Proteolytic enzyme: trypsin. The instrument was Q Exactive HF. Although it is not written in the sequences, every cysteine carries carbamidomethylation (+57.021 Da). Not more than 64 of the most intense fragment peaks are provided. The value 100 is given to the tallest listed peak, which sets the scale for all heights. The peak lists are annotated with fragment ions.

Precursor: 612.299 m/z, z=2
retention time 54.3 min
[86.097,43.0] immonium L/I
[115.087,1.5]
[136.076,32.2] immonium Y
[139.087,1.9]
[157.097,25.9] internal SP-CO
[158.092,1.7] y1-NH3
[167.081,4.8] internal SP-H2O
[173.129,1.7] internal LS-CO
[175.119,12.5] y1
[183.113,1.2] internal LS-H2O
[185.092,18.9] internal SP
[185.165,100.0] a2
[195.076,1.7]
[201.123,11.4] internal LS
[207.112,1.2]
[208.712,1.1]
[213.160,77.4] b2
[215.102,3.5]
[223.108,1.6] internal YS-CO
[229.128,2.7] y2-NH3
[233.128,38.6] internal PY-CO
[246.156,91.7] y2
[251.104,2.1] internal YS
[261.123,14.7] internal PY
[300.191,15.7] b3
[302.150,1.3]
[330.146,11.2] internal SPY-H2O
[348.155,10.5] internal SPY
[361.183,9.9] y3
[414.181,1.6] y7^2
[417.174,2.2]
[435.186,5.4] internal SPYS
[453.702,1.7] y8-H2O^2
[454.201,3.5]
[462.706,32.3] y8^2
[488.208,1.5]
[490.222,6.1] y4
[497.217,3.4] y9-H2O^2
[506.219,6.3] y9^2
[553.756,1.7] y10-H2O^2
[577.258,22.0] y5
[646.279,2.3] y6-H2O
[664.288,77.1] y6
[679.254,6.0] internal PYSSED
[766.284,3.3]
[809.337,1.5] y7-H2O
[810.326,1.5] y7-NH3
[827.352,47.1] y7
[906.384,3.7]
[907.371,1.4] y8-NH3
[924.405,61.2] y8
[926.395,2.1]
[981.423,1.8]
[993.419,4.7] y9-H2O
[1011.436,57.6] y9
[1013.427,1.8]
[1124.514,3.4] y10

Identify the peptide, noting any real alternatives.
1. VLSPYSSEDAR (high)

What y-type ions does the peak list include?
y1, y2, y3, y4, y5, y6, y7, y8, y9 and y10.